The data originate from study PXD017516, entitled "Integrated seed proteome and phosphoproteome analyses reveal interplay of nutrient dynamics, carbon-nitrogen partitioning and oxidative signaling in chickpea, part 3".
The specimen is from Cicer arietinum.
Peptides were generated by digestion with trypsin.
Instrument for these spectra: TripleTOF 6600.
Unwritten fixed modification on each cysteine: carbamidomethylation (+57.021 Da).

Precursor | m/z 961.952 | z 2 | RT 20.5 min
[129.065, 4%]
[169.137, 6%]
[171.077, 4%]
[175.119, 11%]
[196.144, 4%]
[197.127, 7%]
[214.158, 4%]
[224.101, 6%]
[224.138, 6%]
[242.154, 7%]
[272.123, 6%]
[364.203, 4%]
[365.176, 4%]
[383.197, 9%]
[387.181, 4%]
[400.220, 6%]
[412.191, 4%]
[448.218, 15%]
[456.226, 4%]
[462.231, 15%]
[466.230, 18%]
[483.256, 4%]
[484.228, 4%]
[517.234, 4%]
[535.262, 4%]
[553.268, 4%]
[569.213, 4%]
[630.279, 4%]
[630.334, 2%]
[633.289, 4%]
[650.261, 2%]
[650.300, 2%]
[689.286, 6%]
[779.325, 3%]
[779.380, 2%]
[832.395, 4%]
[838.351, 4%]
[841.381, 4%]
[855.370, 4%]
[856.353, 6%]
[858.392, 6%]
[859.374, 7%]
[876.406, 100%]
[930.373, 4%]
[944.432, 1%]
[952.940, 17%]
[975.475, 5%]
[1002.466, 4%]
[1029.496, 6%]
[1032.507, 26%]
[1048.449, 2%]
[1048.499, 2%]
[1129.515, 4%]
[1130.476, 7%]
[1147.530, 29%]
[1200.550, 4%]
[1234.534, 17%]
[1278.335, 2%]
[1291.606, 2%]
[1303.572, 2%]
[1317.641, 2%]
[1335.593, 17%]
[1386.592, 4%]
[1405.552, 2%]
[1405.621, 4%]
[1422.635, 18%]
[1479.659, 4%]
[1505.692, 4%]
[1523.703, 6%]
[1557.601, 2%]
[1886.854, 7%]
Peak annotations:
175.119: y1
197.127: int. VP
214.158: a2
224.138: b2-H2O
242.154: b2
272.123: int. DGV
383.197: b4-NH3
400.220: b4
462.231: y4
483.256: b5-H2O
841.381: y17^2
858.392: y8-H2O
859.374: y8-NH3
876.406: y8
952.940: p-H2O^2
975.475: y9
1029.496: b11-H2O
1032.507: y10
1129.515: y11-H2O
1147.530: y11
1335.593: y13
1405.621: y14-NH3
1422.635: y14
Leading candidate: QLGTTSTSDGVPTSEASER (99%)
Formula: C76H127N23O35
Calculated monoisotopic mass: 1921.8865 Da
Cleavages seen: 10 of 18
Protein match: Carbonic anhydrase (LOC101498889, A0A3Q7K750)
Position in protein: 110-128
Observed mass: 1921.889 Da
Specificity: one end was not made by the enzyme
Order not fixed by the main ion series: Q1-L2, G3-T4, T7-S8, P12-E15, A16-E18